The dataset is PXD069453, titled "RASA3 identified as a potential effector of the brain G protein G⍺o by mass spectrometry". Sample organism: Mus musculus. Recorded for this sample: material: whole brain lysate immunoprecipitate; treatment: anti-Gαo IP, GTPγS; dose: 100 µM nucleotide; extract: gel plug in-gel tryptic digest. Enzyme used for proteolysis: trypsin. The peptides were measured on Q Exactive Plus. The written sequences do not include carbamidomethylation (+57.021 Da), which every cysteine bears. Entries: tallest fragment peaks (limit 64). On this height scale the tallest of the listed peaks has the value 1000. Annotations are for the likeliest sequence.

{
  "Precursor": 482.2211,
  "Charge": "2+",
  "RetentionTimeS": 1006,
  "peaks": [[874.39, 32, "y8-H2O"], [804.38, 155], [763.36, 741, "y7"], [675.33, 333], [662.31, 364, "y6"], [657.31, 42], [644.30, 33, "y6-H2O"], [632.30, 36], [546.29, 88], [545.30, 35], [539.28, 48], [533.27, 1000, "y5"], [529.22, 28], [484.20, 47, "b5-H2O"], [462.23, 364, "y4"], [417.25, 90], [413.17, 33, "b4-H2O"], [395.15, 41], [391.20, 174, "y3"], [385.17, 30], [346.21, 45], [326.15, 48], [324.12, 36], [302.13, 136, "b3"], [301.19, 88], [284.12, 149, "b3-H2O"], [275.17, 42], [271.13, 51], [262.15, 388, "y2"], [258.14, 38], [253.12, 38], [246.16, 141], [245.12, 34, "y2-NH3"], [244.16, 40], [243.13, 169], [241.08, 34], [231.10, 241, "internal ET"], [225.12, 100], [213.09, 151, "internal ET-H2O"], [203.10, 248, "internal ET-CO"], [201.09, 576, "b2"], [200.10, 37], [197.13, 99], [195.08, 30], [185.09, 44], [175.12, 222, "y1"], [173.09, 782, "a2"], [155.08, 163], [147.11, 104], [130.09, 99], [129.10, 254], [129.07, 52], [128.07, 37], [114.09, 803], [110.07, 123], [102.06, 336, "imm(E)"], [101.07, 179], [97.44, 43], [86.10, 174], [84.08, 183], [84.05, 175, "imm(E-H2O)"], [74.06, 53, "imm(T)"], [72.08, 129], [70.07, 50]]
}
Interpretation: AETEAAESR, near certain
Modified residues: none; Calculated mass: 962.4305 Da; Error: -3.0 ppm; Share of listed intensity explained: 59%; Bond coverage: 7 of 8; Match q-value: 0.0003; Protein: Calmin (Clmn, Q8C5W0); Residues: 624-632; Organism: Mus musculus; Order not shown by the fragments: A1-E2